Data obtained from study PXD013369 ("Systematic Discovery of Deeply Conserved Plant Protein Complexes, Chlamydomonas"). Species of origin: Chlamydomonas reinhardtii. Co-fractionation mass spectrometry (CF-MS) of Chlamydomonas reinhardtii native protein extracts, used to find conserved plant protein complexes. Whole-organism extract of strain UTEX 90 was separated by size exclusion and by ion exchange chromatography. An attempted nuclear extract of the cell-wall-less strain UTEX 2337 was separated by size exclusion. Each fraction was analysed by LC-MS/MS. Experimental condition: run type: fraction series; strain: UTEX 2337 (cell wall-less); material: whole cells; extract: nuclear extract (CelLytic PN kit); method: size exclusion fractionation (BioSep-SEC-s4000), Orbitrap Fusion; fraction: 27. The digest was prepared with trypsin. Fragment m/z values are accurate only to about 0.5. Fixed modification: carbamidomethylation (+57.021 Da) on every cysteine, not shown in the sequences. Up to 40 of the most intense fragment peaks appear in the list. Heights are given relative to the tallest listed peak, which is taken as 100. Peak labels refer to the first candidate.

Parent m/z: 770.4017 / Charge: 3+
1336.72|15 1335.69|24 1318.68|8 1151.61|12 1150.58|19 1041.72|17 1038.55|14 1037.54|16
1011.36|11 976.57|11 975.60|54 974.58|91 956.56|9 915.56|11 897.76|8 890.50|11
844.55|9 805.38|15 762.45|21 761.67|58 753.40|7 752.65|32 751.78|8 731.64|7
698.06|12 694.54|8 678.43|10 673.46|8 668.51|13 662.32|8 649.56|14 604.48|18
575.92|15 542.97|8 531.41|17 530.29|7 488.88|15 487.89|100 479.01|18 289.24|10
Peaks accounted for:
y3	289.24
y6	530.29
b14(2+) or y16-18(2+)	662.32
b15(2+) or y17-18(2+)	698.06
y9	844.55
b19(2+)	890.50
y10	915.56
b22(2+)	1011.36
b23-18(2+)	1037.54
Putative peptide: VEPILEESAAAAAAAADQAAAVAAK - possible, 60%
Observed mass: 2308.183 Da